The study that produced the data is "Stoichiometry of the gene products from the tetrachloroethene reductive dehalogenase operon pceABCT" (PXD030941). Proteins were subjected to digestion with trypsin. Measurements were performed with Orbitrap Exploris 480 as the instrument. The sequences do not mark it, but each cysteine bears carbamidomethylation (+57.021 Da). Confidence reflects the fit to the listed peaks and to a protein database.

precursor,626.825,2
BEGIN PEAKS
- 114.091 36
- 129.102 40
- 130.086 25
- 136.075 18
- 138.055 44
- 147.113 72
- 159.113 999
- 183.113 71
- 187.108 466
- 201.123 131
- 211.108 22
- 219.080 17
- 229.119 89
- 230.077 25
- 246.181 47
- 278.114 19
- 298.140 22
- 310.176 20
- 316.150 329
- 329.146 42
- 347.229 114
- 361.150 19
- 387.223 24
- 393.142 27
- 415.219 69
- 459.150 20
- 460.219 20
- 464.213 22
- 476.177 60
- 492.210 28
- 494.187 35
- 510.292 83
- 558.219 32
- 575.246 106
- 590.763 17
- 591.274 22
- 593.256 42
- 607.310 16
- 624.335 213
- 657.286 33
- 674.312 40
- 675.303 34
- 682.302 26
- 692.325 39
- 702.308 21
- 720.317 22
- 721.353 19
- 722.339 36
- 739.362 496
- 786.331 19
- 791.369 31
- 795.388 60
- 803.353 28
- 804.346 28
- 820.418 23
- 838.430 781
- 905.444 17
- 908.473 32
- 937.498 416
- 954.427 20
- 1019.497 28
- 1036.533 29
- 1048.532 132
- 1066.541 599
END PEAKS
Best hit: SVEVVDNYTVK
Chance of being right: 0.99
PTMs: none
Elemental formula: C55H89N13O20
Theoretical neutral mass: 1251.6347 Da
Intensity explained: 85%
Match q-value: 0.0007
Observed mass: 1251.635 Da
Stretches of unproven order: S1-V2
What each peak is:
159.113: a(2)
838.430: y(7)
1066.541: y(9)
739.362: y(6)
187.108: b(2)
937.498: y(8)
316.150: b(3)
624.335: y(5)
1048.532: y(9)-H2O
201.123: internal TV
347.229: y(3)
229.119: internal VE
510.292: y(4)
147.113: y(1)
183.113: internal TV-H2O
415.219: b(4)
246.181: y(2)
329.146: internal VDN
129.102: y(1)-H2O
722.339: y(6)-NH3
494.187: internal DNYT
492.210: internal VDNY
393.142: internal DNY
230.077: internal DN
130.086: y(1)-NH3
387.223: a(4)
820.418: y(7)-H2O
211.108: internal VE-H2O
298.140: b(3)-H2O
721.353: y(6)-H2O
278.114: internal NY
136.075: Y immonium
607.310: y(5)-NH3
Looks chimeric with: AM(ox)QILDEAGYK, charge 2, m/z 627.81; its peaks: b(2) 219.080, y(2) 310.176, b(4) 460.219, y(6) 682.302, y(7) 795.388, y(8) 908.473, y(9) 1036.533